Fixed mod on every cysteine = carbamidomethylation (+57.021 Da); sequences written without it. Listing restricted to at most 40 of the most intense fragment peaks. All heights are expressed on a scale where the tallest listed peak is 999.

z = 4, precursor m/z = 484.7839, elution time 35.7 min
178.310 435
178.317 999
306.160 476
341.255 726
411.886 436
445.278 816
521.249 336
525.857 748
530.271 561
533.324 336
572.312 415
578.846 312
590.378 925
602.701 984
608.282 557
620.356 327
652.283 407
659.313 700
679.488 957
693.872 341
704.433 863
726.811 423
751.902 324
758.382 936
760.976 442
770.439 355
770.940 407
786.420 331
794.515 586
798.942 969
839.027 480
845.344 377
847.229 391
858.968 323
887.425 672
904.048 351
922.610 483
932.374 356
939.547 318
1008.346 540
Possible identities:
#1 LPILPKDKKEVEIREE: almost certain, 99%
Chemical formula: C87H150N22O27
Intensity explained: 54%
Bonds covered: 12 of 15
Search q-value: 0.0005
Protein: Mannosyl-oligosaccharide 1,2-alpha-mannosidase IA (MAN1A1, P33908)
Position in protein: 638-653
Organism: Homo sapiens
Neutral mass: 1935.106 Da
Fragment annotation:
mz,ion
602.701,c15³⁺
798.942,z13²⁺
679.488,c6
758.382,z6
590.378,c10²⁺
704.433,c12²⁺
525.857,c9²⁺
341.255,c3
659.313,z5
887.425,z7
794.515,c7
530.271,z4
922.610,c8
839.027,c14²⁺
760.976,c13²⁺
572.312,z9²⁺
693.872,z11²⁺

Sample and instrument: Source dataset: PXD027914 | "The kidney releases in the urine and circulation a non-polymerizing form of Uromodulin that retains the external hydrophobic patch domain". Sample organism: Homo sapiens. Recorded for this sample: method: Orbitrap Fusion Lumos, chymotrypsin digest, EThcD. Proteins were cut into peptides with chymotrypsin. Fragmentation | EThcD.